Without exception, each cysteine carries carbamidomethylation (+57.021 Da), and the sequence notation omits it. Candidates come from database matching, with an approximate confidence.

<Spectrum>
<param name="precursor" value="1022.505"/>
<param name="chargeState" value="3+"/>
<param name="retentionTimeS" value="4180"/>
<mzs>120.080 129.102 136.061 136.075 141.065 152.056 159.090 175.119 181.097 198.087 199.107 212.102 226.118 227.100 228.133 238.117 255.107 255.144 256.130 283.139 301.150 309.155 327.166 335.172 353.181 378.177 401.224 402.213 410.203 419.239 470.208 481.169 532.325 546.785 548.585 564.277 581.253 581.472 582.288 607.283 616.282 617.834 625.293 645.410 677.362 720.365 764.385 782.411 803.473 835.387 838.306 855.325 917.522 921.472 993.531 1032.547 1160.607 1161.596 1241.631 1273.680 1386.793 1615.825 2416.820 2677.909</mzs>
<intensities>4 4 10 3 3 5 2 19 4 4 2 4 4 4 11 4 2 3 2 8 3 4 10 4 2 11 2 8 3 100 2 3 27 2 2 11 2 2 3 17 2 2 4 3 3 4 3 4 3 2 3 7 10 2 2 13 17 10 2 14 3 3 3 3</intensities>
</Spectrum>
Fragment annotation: none
Plausible peptides: unknown
Measured neutral mass: 3064.493 Da

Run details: The sample comes from Mus musculus. Experimental condition: extract: phosphopeptides (titanium dioxide enrichment). Protease used: trypsin. Instrument used: Q Exactive.